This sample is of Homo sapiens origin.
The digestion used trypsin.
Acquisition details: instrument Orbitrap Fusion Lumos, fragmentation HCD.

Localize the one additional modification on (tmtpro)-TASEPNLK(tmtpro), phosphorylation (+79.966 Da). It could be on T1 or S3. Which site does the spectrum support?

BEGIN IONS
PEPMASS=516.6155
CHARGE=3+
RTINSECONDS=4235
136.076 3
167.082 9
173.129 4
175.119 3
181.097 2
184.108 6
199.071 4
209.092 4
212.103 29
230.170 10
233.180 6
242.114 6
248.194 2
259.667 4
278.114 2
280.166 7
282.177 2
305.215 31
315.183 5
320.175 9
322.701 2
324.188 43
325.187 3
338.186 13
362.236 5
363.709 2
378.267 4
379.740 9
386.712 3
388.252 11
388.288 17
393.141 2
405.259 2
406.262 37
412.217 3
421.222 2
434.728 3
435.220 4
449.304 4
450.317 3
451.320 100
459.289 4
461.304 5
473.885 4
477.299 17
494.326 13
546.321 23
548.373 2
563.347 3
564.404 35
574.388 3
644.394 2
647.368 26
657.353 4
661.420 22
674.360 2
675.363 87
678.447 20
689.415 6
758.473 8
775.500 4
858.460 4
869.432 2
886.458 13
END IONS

Modification at S3 explains b1 at 406.262 and b2 at 477.299; modification at T1 does not. Assigned site S3: (tmtpro)-TAS(ph)EPNLK(tmtpro).

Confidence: 99%
Ion assignments: 184.11: internal PN-CO; 212.10: internal PN; 305.22: tag ion; 325.19: internal PNL; 378.27: a1; 379.74: y4-NH3++; 388.25: y4++; 406.26: b1; 449.30: a2; 451.32: y1; 459.29: b2-H2O; 477.30: b2; 546.32: b3-H3PO4; 564.40: y2; 661.42: y3-NH3; 675.36: b4-H3PO4; 678.45: y3; 758.47: y4-NH3; 775.50: y4; 886.46: b6-H3PO4